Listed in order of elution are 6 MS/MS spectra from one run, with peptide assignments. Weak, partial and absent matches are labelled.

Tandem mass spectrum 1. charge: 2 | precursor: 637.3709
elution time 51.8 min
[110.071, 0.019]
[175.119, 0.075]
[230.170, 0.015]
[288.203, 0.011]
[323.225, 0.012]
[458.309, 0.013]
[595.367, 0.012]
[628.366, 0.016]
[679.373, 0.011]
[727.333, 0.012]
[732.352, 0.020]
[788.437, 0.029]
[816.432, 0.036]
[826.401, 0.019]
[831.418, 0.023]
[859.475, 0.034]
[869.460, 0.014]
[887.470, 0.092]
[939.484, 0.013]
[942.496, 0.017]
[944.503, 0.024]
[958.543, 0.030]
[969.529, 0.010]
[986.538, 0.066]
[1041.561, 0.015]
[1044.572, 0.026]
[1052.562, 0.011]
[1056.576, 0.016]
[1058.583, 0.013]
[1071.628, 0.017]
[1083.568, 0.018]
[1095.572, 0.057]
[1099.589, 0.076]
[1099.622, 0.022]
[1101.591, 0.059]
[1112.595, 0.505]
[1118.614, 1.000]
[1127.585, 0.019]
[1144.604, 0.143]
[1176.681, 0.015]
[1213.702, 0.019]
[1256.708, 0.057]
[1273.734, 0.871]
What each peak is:
ion	m/z
y1	175.119
y2	288.203
y4	458.309
y5	595.367
b4	679.373
b5	816.432
b6	887.470
b7	986.538
b8	1099.622
b6-H2O	869.460
a5	788.437
a6	859.475
a7	958.543
a8	1071.628
precursor-H2O^2+	628.366
precursor	1273.734
immonium H	110.071
Proposed peptides:
1. (+304.21)-PGYGHAVLR, 0.80

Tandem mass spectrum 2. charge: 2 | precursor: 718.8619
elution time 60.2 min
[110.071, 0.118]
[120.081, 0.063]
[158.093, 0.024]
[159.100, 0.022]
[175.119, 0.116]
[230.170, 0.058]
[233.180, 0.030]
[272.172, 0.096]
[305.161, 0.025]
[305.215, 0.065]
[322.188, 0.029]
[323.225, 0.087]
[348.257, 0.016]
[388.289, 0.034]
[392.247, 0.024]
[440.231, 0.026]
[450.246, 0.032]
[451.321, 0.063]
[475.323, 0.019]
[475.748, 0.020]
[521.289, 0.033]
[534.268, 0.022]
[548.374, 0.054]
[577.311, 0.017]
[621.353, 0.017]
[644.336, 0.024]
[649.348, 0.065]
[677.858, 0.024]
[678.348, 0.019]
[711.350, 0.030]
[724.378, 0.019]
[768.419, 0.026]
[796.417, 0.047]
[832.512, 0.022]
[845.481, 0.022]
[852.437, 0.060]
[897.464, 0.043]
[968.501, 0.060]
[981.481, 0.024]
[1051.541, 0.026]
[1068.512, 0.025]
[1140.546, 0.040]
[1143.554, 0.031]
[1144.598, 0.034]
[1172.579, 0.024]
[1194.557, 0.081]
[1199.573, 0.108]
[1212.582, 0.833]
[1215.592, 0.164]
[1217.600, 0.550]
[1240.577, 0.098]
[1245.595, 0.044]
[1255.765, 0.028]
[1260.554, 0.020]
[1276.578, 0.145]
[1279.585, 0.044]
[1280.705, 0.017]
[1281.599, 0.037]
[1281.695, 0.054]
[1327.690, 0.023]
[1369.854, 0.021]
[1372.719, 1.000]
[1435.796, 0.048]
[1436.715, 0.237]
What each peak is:
ion	m/z
y1	175.119
y2	322.188
b1	392.247
b2	521.289
b3	649.348
b4	796.417
b5	897.464
b6	968.501
y1-NH3	158.093
y2-NH3	305.161
y5-CH4SO	577.311
y6-CH4SO	724.378
y7-CH4SO	852.437
y8-CH4SO	981.481
b7-CH4SO	1051.541
a3	621.353
a4	768.419
precursor	1436.715
immonium F	120.081
intact tag	305.215
Proposed peptides:
1. (+304.21)-SEQFTAM(+15.99)FR, 0.90
PTMs: a TMTpro tag on the N-terminus and oxidation on M7; Formula: C57[13C]7H98N14[15N]2O19S; Bonds covered: 8 of 8; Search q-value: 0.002; Order not fixed by the main ion series: none

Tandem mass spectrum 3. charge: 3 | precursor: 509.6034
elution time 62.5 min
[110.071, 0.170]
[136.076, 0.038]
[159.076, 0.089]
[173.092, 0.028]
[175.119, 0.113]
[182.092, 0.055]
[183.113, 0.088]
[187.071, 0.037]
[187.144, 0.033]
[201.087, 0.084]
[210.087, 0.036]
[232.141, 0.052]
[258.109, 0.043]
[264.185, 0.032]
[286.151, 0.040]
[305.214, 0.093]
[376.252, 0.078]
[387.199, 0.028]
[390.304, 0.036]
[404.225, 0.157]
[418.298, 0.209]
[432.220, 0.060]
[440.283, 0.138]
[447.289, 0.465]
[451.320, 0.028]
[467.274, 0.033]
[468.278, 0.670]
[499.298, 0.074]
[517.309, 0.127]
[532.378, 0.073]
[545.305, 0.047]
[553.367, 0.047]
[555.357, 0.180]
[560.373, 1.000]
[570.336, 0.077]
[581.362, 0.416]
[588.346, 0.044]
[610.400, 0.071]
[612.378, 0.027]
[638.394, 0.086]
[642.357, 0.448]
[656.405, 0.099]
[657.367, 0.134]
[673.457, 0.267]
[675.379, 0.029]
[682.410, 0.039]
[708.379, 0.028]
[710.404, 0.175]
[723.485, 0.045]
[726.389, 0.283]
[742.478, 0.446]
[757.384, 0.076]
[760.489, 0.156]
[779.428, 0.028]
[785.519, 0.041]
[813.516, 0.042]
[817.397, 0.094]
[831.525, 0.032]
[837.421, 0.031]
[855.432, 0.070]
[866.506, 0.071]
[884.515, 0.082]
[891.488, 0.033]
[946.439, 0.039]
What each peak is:
ion	m/z
y1	175.119
y3	404.225
y4	517.309
y5	588.346
y6	657.367
y7	817.397
y8	946.439
b1	468.278
b2	581.362
b3	710.404
y2-NH3	286.151
y3-NH3	387.199
y4-H2O	499.298
y5-H2O	570.336
a1	440.283
a2	553.367
a3	682.410
immonium Y	136.076
intact tag	305.214
Proposed peptides:
1. (+304.21)-YLEC(+57.02)S(-18.01)ALTQR, 0.90
PTMs: a TMTpro tag on the N-terminus, carbamidomethylation on C4 and dehydration on S5; Formula: C60[13C]7H108N16[15N]2O20S; Bonds covered: 8 of 9; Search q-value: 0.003; Order not fixed by the main ion series: T8-Q9

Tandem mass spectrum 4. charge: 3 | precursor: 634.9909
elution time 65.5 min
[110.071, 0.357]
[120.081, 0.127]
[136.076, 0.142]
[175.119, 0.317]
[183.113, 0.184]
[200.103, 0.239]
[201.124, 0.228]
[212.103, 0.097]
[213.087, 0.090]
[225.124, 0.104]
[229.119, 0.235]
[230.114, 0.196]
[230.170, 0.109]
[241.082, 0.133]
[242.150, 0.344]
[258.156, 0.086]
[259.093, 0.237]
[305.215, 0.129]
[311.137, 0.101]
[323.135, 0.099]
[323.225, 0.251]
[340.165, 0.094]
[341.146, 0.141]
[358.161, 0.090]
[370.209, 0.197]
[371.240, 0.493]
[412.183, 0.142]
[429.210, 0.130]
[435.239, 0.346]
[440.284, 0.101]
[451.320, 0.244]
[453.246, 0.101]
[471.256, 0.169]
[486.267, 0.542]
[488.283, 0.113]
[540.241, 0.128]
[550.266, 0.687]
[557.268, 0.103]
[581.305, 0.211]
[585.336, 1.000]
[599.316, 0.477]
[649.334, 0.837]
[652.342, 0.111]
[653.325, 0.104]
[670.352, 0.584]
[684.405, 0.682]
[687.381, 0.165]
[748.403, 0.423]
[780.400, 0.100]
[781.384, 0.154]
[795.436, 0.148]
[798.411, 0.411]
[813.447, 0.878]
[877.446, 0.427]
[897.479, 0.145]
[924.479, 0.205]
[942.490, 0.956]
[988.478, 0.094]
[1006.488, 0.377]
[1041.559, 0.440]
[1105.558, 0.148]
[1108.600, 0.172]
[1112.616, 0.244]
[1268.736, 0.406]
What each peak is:
ion	m/z
y1	175.119
y3	435.239
y4	550.266
y5	649.334
y6	748.403
y7	877.446
y8	1006.488
y9	1105.558
b2	242.150
b3	370.209
b4	471.256
b5	599.316
b6	670.352
b7	798.411
b8	897.479
y2-CH4SO	258.156
y3-CH4SO	371.240
y4-CH4SO	486.267
y5-CH4SO	585.336
y6-CH4SO	684.405
y7-CH4SO	813.447
y8-CH4SO	942.490
y8-H2O	988.478
y9-CH4SO	1041.559
b2-NH3	225.124
b4-H2O	453.246
b5-H2O	581.305
b6-H2O	652.342
b6-NH3	653.325
b7-H2O	780.400
b7-NH3	781.384
int(VEE)	358.161
int(QTQA)	429.210
Proposed peptides:
1. LQQTQAQVEEVVDIM(+15.99)R, 0.99
PTMs: oxidation on M15; Formula: C79H135N23O29S; Bonds covered: 13 of 15; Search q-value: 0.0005; Protein: Vesicle-associated membrane protein 1 (Vamp1, Q63666); Organism: Rattus norvegicus; Order not fixed by the main ion series: L1-Q2, I14-M15

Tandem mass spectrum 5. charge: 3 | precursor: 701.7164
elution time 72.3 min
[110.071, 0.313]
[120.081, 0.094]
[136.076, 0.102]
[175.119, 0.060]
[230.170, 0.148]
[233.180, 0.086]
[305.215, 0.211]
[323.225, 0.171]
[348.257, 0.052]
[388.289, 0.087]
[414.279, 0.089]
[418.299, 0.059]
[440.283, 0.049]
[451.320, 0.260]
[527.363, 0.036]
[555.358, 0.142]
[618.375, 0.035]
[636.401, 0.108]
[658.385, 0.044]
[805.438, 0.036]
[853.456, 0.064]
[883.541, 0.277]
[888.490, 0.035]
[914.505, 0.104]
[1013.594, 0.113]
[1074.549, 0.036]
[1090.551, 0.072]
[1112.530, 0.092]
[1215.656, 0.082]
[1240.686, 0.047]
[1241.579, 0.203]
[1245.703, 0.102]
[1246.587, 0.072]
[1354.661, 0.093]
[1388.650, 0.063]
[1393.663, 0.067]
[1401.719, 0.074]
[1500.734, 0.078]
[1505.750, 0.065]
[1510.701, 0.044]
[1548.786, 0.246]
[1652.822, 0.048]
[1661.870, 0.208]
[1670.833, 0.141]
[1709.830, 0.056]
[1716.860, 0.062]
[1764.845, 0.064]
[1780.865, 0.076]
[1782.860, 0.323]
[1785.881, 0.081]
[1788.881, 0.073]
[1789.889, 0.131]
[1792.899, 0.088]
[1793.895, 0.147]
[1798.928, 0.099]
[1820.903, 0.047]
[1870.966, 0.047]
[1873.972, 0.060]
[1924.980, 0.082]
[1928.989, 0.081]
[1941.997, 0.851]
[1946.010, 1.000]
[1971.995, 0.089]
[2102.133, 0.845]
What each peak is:
ion	m/z
y1	451.320
y3	636.401
y6	1013.594
y8	1215.656
y10	1401.719
y11	1548.786
y12	1661.870
b2	555.358
b5	888.490
b7	1090.551
b8	1241.579
b9	1354.661
b12	1652.822
a1	414.279
a2	527.363
immonium H	110.071
immonium F	120.081
intact tag	305.215
Proposed peptides:
1. (+304.21)-HIFGESDELIGQK(+304.21) plus a sodium ion in place of a proton (+21.982 Da), site not determined, 0.90

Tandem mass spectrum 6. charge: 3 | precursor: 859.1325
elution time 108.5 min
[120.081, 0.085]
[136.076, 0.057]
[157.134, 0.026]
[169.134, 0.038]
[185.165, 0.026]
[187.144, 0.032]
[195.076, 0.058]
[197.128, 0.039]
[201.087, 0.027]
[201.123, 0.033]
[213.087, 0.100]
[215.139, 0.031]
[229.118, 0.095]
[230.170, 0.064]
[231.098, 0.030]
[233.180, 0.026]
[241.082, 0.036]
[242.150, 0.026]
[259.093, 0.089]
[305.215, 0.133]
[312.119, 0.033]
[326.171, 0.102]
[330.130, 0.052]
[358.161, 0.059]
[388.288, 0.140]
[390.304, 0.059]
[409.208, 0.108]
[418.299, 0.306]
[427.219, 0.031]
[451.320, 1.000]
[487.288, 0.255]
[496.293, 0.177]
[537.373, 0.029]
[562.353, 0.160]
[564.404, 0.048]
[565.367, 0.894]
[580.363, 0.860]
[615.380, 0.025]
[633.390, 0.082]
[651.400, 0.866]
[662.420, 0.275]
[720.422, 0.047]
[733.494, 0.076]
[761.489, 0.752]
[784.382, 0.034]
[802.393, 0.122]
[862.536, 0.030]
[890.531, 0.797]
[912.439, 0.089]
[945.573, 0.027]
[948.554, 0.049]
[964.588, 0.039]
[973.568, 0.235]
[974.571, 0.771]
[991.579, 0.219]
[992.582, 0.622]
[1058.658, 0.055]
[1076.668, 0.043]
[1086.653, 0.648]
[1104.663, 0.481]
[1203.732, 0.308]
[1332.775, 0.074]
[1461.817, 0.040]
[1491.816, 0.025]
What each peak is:
ion	m/z
y1	451.320
y2	580.363
y3	651.400
y4	802.393
b1	418.299
b2	565.367
b3	662.420
b4	761.489
b5	890.531
b6	991.579
b7	1104.663
b8	1203.732
b9	1332.775
b10	1461.817
y2-H2O	562.353
y3-H2O	633.390
y4-H2O	784.382
y5-H2O	912.439
b6-H2O	973.568
b7-H2O	1086.653
a1	390.304
a2	537.373
a4	733.494
a5	862.536
a7	1076.668
int(PV-CO)	169.134
int(TL-CO)	187.144
int(PV)	197.128
int(EA)	201.087
int(VE-CO)	201.123
int(ET-H2O)	213.087
int(TL)	215.139
int(VE)	229.118
int(ET)	231.098
int(EE-H2O)	241.082
int(IQ)	242.150
int(EE)	259.093
int(EEA-H2O)	312.119
int(PVE)	326.171
int(EEA)	330.130
int(VEE)	358.161
int(PVET)	427.219
immonium F	120.081
intact tag	305.215
Proposed peptides:
1. (+304.21)-IFPVETLVEEAIQC(+47.98)AEK(+304.21), 0.90
PTMs: a TMTpro tag on the N-terminus, trioxidation on C14 and a TMTpro tag on K17; Formula: C102[13C]14H189N21[15N]4O37S; Bonds covered: 14 of 16; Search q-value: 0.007; Protein: Enoyl-CoA hydratase, mitochondrial (Echs1, P14604); Organism: Rattus norvegicus; Order not fixed by the main ion series: A11-Q13

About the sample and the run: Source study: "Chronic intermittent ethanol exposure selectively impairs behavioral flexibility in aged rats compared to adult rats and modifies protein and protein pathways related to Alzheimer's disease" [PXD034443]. The sample analysed here came from Rattus norvegicus. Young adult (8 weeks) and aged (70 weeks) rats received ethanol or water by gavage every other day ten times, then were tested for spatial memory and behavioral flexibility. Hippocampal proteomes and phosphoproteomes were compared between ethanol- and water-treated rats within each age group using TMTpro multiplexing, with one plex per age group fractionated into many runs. Sample conditions: material: hippocampus; time: young adult (8 weeks old at start); tmt mix: ethanol gavage and water gavage rats; fraction: 1. Cleavage enzyme: trypsin. MS instrument: Q Exactive HF.